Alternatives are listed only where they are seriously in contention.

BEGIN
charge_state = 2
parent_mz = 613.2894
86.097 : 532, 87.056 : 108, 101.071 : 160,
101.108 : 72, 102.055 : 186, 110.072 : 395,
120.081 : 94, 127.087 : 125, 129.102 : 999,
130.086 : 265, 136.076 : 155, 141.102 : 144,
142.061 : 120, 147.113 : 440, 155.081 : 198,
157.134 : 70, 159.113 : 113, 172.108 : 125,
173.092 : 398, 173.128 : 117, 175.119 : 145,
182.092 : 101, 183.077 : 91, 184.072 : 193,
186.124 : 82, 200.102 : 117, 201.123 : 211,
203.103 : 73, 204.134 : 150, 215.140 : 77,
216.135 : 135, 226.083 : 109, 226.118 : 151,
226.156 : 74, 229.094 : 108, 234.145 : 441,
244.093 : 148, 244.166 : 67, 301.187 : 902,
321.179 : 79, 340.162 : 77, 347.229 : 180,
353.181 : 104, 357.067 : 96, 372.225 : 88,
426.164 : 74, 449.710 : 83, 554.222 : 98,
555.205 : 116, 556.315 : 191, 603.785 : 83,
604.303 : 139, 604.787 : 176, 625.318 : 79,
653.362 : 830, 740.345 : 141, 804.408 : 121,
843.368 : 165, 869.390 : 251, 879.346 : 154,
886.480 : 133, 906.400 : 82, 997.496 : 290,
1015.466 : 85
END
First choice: [Carbamidomethyl]-GNKEDYDLSK
P(correct): 70%
Precursor neutral mass: 1224.564 Da
Fragment assignments:
147.11: y1
234.15: y2
347.23: y3
625.32: y5
740.35: y6
869.39: y7
229.09: b2
879.35: b7
129.10: y1-H2O
130.09: y1-NH3
216.14: y2-H2O
340.16: b3-NH3
87.06: a1
86.10: L/I immonium
101.11: K immonium
102.06: E immonium
136.08: Y immonium

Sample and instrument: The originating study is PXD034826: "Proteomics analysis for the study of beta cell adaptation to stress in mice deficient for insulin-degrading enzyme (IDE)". This sample is of Mus musculus origin. The study asks how deficiency of insulin-degrading enzyme (IDE) affects protein homeostasis and the unfolded protein response in pancreatic beta cells. Islets from three IDE knockout and three wild-type non-obese diabetic (NOD) mice were compared by label-free proteomics, each sample injected three times. The sample: strain: NOD; material: pancreatic islets. Cleavage enzyme: trypsin. Measured on timsTOF. Multiply charged fragments may be listed at their singly charged m/z, since the data were charge-deconvoluted.